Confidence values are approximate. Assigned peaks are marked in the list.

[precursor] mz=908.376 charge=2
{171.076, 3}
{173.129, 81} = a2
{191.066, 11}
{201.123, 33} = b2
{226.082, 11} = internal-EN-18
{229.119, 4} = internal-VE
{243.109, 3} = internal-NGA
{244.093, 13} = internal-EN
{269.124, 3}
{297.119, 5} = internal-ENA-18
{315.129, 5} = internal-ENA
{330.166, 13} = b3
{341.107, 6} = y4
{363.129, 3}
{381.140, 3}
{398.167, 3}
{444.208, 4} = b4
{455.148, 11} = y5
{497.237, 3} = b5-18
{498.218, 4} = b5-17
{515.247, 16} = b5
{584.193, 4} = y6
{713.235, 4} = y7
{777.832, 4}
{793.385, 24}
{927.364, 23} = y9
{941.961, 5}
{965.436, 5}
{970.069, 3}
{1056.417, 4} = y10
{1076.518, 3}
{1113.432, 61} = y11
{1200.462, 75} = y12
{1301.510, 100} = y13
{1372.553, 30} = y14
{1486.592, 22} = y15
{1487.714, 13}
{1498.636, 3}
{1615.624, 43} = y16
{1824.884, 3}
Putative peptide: TVENATSGETLEENGAGD with a sodium ion in place of a proton (+21.982 Da); the site is not settled - 90%
Protein: Proliferation-associated protein 2G4 (Pa2g4, P50580)
Observed mass: 1814.737 Da

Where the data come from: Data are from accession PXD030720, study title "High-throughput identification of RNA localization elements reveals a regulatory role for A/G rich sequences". Sample source (organism): Mus musculus. Sample details: material: RNA pull-down eluate from differentiated neuronal cell lysate; extract: desthiobiotinylated RNA affinity purification. Protein digestion was performed with trypsin. Instrument: Q Exactive HF. These are deconvoluted peaks, so an ion of higher charge, the precursor included, can appear at its 1+ m/z.